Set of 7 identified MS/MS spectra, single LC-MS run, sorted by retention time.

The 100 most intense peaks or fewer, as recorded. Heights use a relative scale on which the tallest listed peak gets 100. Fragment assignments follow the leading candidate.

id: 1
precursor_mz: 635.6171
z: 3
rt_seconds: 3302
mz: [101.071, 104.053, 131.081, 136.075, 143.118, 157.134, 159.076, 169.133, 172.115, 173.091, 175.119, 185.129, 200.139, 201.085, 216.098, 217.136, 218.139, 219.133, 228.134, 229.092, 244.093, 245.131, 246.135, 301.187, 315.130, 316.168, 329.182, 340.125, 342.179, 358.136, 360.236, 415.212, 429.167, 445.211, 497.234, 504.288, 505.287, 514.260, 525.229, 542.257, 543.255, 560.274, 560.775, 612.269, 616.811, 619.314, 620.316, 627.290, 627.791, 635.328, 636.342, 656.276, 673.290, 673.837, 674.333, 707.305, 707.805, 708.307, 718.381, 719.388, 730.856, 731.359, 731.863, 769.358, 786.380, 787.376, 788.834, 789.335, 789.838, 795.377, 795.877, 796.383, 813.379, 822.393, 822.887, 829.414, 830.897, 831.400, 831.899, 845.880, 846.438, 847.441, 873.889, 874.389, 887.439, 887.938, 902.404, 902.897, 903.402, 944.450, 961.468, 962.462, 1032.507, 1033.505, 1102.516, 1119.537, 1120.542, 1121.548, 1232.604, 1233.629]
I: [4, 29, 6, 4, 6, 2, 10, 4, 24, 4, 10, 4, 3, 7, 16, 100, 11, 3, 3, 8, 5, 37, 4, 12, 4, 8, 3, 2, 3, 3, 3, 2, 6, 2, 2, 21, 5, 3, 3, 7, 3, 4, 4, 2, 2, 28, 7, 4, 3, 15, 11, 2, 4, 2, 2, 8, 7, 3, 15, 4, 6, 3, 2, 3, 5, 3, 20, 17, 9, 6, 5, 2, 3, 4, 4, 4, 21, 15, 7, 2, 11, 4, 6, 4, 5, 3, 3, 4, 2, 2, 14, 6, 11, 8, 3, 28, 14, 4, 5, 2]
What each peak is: y1 +R at 175.12 | y10++ at 627.29 | y11++ +C[+57.0215] at 707.31 | y12++ +Y at 788.83 | y14++ +GI at 873.89 | y15++ +G at 902.40 | b2 +TG at 159.08 | b3 +G at 216.10 | b4 +I at 329.18 | y7-H2O at 846.44 | a2 at 131.08 | a4 at 301.19 | immonium Q at 101.07 | immonium Y at 136.08 | y10++ isotope at 627.79 | y11++ isotope at 707.81 | y11++ 2nd isotope at 708.31 | y12++ isotope at 789.34 | y12++ 2nd isotope at 789.84 | y7-H2O isotope at 847.44 | y14++ isotope at 874.39
Best match: TGGIYC[+57.0215]TQC[+57.0215]EAEGFRR
P(correct): 99%
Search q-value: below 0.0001
Likely interfering peptide: MLAENNLSADQVDGSGKR/3 at m/z 635.64, with b2 at 245.13 | b3 at 316.17 | y3 at 360.24 | b4 at 445.21 | y5 at 504.29 | y6 at 619.31 | y7 at 718.38 | b7 at 786.38 | b9 at 944.45 | y9 at 961.47 | y10 at 1032.51 | y11 at 1119.54

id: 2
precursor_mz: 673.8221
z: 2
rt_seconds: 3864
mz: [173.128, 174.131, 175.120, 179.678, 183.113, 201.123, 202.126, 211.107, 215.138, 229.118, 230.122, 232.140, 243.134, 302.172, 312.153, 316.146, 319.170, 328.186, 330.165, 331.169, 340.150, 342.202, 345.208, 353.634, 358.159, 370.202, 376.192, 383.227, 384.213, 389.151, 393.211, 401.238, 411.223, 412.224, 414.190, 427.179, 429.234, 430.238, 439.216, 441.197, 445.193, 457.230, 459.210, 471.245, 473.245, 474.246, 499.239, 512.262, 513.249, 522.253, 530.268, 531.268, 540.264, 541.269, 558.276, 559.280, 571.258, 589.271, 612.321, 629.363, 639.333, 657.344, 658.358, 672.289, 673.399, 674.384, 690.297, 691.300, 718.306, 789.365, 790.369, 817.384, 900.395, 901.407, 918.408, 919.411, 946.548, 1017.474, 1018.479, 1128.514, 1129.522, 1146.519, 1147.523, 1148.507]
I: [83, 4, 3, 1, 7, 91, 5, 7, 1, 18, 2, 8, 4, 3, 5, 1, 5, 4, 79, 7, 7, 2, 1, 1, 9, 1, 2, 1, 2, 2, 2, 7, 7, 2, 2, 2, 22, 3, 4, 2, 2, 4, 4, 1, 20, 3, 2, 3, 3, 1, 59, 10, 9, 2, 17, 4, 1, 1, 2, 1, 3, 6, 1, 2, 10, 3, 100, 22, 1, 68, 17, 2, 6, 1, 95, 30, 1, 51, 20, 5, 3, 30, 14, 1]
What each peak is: y1 +R at 175.12 | y2 +G at 232.14 | y3 +S at 319.17 | y4 +G at 376.19 | y5 +P at 473.25 | y6 +G at 530.27 | y7 +C[+57.0215] at 690.30 | y8 +V at 789.37 | y9 +E at 918.41 | y10 +V at 1017.47 | y11 +E at 1146.52 | b2 +SL at 201.12 | b3 +E at 330.17 | b4 +V at 429.23 | b5 +E at 558.28 | b6 +V at 657.34 | y9-H2O at 900.40 | y11-H2O at 1128.51 | b2-H2O at 183.11 | b3-H2O at 312.15 | b4-H2O at 411.22 | b5-H2O at 540.26 | b6-H2O at 639.33 | a2 at 173.13 | a3 at 302.17 | a4 at 401.24 | int(EV-H2O) at 211.11 | int(LE-CO) at 215.14 | int(EV) at 229.12 | int(LE) at 243.13 | int(VEV) at 328.19 | int(EVE-H2O) at 340.15 | int(LEV) at 342.20 | int(EVE) at 358.16 | int(EVC[+57.0215]) at 389.15 | int(EVEV) at 457.23 | int(LEVE) at 471.25 | a2 isotope at 174.13 | b2 isotope at 202.13 | int(EV) isotope at 230.12 | b3 isotope at 331.17 | b4-H2O isotope at 412.22 | b4 isotope at 430.24 | y5 isotope at 474.25 | y6 isotope at 531.27 | b5-H2O isotope at 541.27 | b5 isotope at 559.28 | y7 isotope at 691.30 | y8 isotope at 790.37 | y9 isotope at 919.41 | y10 isotope at 1018.48 | y11-H2O isotope at 1129.52 | y11 isotope at 1147.52
Best match: SLEVEVC[+57.0215]GPGSGR
P(correct): 99%
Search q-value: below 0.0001

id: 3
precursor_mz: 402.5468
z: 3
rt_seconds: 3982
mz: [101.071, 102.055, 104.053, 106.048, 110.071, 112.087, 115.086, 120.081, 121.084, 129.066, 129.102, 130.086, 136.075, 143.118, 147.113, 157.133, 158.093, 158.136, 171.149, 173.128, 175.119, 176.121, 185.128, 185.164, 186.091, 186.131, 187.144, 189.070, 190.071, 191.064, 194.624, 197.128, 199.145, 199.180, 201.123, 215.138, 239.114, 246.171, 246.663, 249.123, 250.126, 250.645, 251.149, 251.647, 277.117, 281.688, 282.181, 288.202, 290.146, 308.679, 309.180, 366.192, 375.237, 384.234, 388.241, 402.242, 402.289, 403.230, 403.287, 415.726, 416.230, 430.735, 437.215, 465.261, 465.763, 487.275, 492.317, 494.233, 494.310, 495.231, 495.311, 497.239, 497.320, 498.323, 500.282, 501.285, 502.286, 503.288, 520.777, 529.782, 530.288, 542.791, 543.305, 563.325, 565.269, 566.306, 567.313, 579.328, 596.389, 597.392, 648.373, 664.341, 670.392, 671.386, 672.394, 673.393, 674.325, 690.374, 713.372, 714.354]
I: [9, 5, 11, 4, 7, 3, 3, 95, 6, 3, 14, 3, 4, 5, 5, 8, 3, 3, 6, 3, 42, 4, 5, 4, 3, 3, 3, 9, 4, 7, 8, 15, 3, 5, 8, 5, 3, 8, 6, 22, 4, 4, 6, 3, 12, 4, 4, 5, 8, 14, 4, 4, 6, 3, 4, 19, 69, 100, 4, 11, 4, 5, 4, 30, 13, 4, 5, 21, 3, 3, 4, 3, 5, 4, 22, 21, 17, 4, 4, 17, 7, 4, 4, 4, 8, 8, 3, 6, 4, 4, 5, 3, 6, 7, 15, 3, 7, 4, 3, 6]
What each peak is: y1 +R at 175.12 | y3 +GR at 388.24 | y3++ at 194.62 | y5++ +LD at 308.68 | y6++ +D at 366.19 | y7++ +V at 415.73 | y8++ +V at 465.26 | y9++ +E at 529.78 | b2 +FE at 277.12 | y1-NH3 at 158.09 | y6-H2O at 713.37 | y6-NH3 at 714.35 | y9-H2O++ at 520.78 | a2 at 249.12 | immonium E at 102.06 | immonium R-NH3 at 112.09 | immonium F at 120.08 | immonium F isotope at 121.08 | y1 isotope at 176.12 | a2 isotope at 250.13 | y5++ isotope at 309.18 | y7++ isotope at 416.23 | y8++ isotope at 465.76 | y9++ isotope at 530.29
Best match: FEVVDLDGRR
P(correct): 99%
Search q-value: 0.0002

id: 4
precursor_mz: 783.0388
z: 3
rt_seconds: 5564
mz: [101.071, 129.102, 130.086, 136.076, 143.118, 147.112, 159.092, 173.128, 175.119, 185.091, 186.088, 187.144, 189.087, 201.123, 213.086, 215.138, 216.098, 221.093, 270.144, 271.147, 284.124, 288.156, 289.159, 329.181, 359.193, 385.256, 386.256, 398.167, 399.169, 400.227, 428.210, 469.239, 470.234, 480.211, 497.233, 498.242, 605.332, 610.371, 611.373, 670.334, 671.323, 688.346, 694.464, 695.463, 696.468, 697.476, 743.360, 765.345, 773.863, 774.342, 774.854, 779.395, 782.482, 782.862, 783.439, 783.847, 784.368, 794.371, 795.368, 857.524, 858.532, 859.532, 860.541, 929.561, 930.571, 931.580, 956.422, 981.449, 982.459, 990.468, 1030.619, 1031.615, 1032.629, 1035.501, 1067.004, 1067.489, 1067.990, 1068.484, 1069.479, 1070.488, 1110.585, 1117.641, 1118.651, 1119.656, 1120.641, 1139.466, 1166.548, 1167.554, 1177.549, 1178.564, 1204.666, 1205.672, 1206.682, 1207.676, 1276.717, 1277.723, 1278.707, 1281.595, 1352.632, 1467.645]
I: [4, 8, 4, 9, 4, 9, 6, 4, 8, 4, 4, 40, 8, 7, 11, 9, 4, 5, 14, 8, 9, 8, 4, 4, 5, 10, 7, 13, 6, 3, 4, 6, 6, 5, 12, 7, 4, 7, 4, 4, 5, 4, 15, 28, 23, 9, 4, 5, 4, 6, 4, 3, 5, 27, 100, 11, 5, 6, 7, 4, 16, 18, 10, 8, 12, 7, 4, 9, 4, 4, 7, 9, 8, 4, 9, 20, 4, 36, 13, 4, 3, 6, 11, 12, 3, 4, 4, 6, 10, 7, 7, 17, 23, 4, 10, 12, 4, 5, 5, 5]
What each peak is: y1 +K at 147.11 | y5 at 605.33 | y7 +SS at 779.40 | y10 +PDW at 1177.55 | b2 +TL at 215.14 | b3 +N at 329.18 | y1-H2O at 129.10 | y1-NH3 at 130.09 | b5-NH3 at 497.23 | b10-NH3 at 990.47 | a2 at 187.14 | immonium Y at 136.08 | immonium W at 159.09
Best match: TLNANDALGHYPDWSSPTM[+15.9949]LK
P(correct): 90%
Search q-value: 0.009

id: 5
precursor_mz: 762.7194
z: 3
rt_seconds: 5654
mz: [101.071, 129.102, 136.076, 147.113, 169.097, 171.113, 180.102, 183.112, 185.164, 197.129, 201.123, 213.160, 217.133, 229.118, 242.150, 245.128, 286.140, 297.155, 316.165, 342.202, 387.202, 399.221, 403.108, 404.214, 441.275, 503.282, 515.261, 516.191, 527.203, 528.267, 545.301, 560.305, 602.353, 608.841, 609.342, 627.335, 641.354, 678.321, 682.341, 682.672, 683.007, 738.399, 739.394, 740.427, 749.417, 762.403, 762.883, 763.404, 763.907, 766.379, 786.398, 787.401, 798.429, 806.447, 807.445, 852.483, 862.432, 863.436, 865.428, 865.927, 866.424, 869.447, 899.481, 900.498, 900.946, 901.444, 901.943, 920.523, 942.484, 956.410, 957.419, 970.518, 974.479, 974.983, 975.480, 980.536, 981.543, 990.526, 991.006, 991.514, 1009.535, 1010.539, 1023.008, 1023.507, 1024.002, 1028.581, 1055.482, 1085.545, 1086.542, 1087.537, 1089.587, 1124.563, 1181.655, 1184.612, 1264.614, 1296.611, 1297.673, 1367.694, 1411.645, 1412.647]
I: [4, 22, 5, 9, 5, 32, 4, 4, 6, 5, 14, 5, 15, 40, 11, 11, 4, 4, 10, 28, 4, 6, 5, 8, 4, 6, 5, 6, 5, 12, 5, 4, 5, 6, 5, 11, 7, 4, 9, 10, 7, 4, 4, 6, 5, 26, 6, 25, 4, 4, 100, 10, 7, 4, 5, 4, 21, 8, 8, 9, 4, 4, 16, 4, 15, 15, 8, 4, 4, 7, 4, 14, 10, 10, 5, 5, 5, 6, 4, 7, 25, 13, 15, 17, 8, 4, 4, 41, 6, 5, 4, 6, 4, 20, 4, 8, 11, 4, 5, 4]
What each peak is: y1 +K at 147.11 | y8 at 862.43 | y9 +K at 990.53 | y10 +V at 1089.59 | y10++ at 545.30 | y12 +YD at 1367.69 | y15++ +AQY at 865.43 | y16++ +A at 900.95 | y17++ +F at 974.48 | y18++ +P at 1023.01 | y18+++ at 682.34 | b2 +LG at 171.11 | b3 +A at 242.15 | b12 at 1296.61 | y1-H2O at 129.10 | y2-NH3 at 201.12 | y8-CH4SO at 798.43 | y17-CH4SO++ at 942.48 | y18-CH4SO++ at 991.01 | b8-H2O at 738.40 | int(APF) at 316.17 | int(APFA) at 387.20 | int(PFAAQ) at 515.26 | int(PFAAQY) at 678.32 | immonium Q at 101.07 | immonium Y at 136.08 | y18+++ isotope at 682.67 | y18+++ 2nd isotope at 683.01 | y8 isotope at 863.44 | y15++ isotope at 865.93 | y15++ 2nd isotope at 866.42 | y16++ isotope at 901.44 | y16++ 2nd isotope at 901.94 | y17++ isotope at 974.98 | y17++ 2nd isotope at 975.48 | y18-CH4SO++ isotope at 991.51 | y18++ isotope at 1023.51 | y18++ 2nd isotope at 1024.00
Best match: LGAPFAAQYYDVKPDM[+15.9949]ITAAK
P(correct): 99%
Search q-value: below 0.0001

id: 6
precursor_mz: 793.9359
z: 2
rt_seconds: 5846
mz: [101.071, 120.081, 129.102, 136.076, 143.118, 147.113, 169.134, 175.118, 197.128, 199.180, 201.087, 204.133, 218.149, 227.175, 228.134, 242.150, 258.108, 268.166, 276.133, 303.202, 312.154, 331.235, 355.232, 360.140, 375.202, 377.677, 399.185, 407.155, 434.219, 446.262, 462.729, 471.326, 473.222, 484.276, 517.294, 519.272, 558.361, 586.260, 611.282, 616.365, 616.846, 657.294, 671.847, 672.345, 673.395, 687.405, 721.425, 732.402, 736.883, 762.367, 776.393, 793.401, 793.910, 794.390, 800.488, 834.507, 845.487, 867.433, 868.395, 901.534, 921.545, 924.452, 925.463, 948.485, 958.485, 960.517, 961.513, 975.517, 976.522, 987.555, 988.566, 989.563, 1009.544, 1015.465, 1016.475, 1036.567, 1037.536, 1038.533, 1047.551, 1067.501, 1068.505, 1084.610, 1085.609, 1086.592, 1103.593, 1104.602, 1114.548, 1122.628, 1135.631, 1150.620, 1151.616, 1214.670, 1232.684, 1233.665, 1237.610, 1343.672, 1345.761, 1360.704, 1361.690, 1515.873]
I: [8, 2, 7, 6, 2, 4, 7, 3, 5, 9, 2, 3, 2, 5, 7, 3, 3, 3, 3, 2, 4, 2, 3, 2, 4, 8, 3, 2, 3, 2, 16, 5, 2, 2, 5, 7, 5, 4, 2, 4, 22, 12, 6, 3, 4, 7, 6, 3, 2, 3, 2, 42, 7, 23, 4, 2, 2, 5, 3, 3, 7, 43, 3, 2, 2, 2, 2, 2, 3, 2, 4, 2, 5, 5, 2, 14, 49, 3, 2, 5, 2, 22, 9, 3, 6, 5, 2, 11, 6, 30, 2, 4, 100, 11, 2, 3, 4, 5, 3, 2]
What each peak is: y1 +K at 147.11 | y2 +A at 218.15 | y3 +L at 331.24 | y4 +D at 446.26 | y5 +A at 517.29 | y6 +V at 616.37 | y7 +A at 687.41 | y8 +L at 800.49 | y9 +T at 901.53 | y10 +S at 988.57 | y11 +D at 1103.59 | y13 +QE at 1360.70 | b2 +LL at 227.18 | b3 +Q at 355.23 | b4 +E at 484.28 | y1-H2O at 129.10 | y13-NH3 at 1343.67 | y13-H2O++ at 671.85 | a2 at 199.18 | immonium Q at 101.07 | y13-H2O++ isotope at 672.35 | y10 isotope at 989.56 | y11 isotope at 1104.60
Best match: LLQEDSTLAVADLAK
P(correct): 90%
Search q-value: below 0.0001
Likely interfering peptide: NRAEDAPIGLIPVDSLYSPVKK/3 at m/z 794.77, with y4 at 471.33 | y5 at 558.36 | b5 at 586.26 | b6 at 657.29 | y6 at 721.43 | y7 at 834.51 | b8 at 867.43 | y8 at 921.55 | b9 at 924.45 | y9 at 1036.57 | b10 at 1037.54 | y10 at 1135.63 | b11 at 1150.62 | y11 at 1232.68 | y14 at 1515.87

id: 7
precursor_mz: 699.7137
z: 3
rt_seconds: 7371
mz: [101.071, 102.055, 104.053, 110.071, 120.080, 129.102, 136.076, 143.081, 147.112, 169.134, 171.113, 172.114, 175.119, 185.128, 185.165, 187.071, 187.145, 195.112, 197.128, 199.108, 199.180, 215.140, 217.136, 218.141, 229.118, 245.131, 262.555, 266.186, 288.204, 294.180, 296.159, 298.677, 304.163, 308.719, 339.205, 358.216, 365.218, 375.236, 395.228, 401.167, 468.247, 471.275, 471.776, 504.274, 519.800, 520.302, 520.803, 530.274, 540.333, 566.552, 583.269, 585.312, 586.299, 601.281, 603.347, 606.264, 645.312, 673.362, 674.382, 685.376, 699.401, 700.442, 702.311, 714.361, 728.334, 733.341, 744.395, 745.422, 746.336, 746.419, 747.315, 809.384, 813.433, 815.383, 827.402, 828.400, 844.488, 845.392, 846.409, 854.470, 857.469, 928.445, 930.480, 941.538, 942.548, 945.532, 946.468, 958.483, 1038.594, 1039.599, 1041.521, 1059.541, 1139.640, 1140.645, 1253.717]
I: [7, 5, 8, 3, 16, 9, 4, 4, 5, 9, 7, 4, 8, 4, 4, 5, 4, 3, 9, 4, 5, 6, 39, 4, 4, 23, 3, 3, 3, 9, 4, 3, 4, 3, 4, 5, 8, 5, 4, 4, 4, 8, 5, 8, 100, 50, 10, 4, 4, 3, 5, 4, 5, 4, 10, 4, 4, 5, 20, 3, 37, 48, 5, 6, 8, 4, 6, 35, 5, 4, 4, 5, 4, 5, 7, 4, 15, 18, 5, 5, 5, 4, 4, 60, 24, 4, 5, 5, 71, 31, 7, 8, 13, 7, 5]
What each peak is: y1 +R at 175.12 | y2 +L at 288.20 | y3 +S at 375.24 | y4 +E at 504.27 | y5 +V at 603.35 | y6 +A at 674.38 | y7 +A at 745.42 | y8 +V at 844.49 | y9 +P at 941.54 | y9++ at 471.28 | y10 +P at 1038.59 | y10++ at 519.80 | y11 +T at 1139.64 | b2 +ML at 245.13 | b3 +L at 358.22 | b7 at 746.34 | b9 +VL at 958.48 | b10 +T at 1059.54 | b7-H2O at 728.33 | b8-H2O at 827.40 | b10-H2O at 1041.52 | a2 at 217.14 | int(AA) at 143.08 | int(PV-CO) at 169.13 | int(VA) at 171.11 | int(LT-CO) at 187.15 | int(PP) at 195.11 | int(PV) at 197.13 | int(TP) at 199.11 | int(LT) at 215.14 | int(LD) at 229.12 | int(PPV) at 294.18 | int(TPP) at 296.16 | int(PVAA) at 339.21 | int(PPVA) at 365.22 | int(TPPV) at 395.23 | int(LDGD) at 401.17 | immonium E at 102.06 | immonium M at 104.05 | a2 isotope at 218.14 | y9++ isotope at 471.78 | y10++ isotope at 520.30 | y10++ 2nd isotope at 520.80 | b8-H2O isotope at 828.40 | y9 isotope at 942.55 | y10 isotope at 1039.60 | y11 isotope at 1140.65
Best match: MLLDGDTVLTPPVAAVESLR
P(correct): 99%
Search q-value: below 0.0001

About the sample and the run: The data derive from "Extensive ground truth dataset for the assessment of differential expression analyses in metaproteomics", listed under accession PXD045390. Proteolytic enzyme: trypsin. Spectra were acquired by HCD fragmentation; the instrument was Orbitrap Exploris 480.